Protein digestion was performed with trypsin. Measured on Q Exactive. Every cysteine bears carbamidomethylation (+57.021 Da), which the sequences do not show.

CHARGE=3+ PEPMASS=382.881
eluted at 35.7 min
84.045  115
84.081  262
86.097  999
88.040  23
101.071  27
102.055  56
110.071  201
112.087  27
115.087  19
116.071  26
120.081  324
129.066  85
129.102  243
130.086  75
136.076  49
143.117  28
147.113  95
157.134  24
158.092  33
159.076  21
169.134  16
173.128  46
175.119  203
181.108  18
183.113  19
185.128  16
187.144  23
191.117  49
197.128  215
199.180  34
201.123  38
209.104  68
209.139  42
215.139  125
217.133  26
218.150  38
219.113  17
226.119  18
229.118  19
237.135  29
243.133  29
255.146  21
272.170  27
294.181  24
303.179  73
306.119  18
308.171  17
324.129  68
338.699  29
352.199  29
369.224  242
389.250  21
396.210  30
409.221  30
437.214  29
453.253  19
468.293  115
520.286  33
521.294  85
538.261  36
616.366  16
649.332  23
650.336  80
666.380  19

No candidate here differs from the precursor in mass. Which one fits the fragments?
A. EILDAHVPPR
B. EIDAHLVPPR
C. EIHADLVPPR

A, peptide EILDAHVPPR.

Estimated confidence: near certain, 99%
Peak annotations:
175.12,y1
272.17,y2
369.22,y3
468.29,y4
303.18,y5^2
338.70,y6^2
396.21,y7^2
243.13,b2
158.09,y1-NH3
255.15,y2-NH3
352.20,y3-NH3
102.06,a1
215.14,a2
169.13,int(VP-CO)
181.11,int(AH-CO)
197.13,int(VP)
201.12,int(LD-CO)
209.10,int(AH)
209.14,int(HV-CO)
229.12,int(LD)
237.14,int(HV)
294.18,int(VPP)
308.17,int(AHV)
324.13,int(DAH)
437.21,int(LDAH)
84.05,E-H2O immonium
86.10,L/I immonium
88.04,D immonium
110.07,H immonium
112.09,R-NH3 immonium